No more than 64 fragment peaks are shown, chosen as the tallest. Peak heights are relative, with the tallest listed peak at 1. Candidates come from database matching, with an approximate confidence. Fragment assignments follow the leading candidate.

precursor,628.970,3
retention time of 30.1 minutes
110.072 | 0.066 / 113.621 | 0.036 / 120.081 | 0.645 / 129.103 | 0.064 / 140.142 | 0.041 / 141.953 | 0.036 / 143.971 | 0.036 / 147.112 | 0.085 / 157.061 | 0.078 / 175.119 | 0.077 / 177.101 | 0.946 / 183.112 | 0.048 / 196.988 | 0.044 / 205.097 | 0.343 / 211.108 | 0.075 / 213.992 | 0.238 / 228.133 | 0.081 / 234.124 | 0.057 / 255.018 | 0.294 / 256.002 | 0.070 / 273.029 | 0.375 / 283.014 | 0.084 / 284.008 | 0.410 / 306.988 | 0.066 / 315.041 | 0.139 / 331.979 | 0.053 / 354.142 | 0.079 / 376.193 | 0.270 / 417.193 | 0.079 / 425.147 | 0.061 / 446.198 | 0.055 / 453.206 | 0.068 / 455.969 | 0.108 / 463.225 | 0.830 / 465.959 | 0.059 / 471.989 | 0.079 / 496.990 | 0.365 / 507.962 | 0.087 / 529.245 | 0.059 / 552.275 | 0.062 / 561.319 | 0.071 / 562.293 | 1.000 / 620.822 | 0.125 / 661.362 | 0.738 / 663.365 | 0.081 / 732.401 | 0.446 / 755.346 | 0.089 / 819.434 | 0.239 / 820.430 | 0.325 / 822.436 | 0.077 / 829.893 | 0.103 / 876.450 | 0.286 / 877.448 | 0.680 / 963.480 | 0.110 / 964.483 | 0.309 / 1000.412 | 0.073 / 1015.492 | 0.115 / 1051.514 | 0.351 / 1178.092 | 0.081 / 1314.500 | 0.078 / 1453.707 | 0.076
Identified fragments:
* 175.119 = y1
* 376.193 = y4
* 463.225 = y5
* 562.293 = y6
* 661.362 = y7
* 732.401 = y8
* 819.434 = y9
* 876.450 = y10
* 963.480 = y11
* 157.061 = b2
* 446.198 = y5-NH3
* 177.101 = GF-CO internal
* 205.097 = GF internal
* 120.081 = Imm-F
Putative IDs:
#1 (+42.01)-GGGGGFRGFSSGSAVVSGGSR, probability 0.99
Modified residues: acetylation on the N-terminus
Backbone bonds with an ion: 10 of 20
Protein match: Keratin, type II cytoskeletal 2 epidermal (KRT2, P35908)
Location: 14-34
Measured neutral mass: 1883.888 Da
Residues the ladder does not order: G1-G2, G3-S10, G18-S20

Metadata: Taxon: Homo sapiens. Fragmented using HCD.